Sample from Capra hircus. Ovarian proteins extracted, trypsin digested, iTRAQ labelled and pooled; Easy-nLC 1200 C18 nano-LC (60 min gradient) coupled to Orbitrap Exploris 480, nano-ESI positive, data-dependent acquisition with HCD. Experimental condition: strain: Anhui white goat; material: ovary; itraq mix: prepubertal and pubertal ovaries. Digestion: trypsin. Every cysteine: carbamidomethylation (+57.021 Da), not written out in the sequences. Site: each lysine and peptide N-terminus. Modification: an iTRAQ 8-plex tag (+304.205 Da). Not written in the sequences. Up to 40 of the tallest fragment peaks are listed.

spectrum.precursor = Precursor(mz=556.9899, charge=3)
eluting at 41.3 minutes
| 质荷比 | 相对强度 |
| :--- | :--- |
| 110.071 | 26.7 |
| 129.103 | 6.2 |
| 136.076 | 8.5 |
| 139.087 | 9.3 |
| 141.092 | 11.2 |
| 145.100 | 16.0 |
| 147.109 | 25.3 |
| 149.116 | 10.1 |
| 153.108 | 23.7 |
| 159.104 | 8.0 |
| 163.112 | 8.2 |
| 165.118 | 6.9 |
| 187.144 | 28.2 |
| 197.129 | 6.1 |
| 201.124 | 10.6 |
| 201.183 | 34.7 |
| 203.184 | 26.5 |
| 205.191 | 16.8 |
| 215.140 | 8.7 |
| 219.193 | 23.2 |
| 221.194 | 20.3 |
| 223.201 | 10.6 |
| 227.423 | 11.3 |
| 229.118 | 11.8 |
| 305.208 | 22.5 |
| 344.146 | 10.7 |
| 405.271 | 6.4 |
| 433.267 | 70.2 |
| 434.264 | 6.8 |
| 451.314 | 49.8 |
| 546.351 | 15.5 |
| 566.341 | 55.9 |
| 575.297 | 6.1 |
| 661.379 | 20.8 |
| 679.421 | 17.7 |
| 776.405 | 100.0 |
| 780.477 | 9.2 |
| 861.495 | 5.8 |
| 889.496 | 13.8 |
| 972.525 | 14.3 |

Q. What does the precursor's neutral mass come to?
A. 1667.948 Da. Working: subtract the proton mass 1.00728 from the m/z, then multiply by 3.

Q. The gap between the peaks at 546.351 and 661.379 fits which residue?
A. The match is aspartate (D): gap 115.028, residue mass 115.027.

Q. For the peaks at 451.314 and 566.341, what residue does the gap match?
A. The two peaks differ by 115.027; this matches aspartate (D), residue mass 115.027.

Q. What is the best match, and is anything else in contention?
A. QLDDLTLDK [confident, 99%]

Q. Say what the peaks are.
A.
- b4, 776.41
- b1, 433.27
- y2, 566.34
- y1, 451.31
- int. LT-CO, 187.14
- cleaved tag, 305.21
- b3, 661.38
- y3, 679.42
- b2, 546.35
- b6-H2O, 972.53
- b5, 889.50
- int. LD, 229.12
- int. LDD, 344.15
- int. LD-CO, 201.12
- y4, 780.48
- int. LT, 215.14
- a1, 405.27
- int. LT-H2O, 197.13
- a5, 861.50

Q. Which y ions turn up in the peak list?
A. y1, y2, y3 and y4.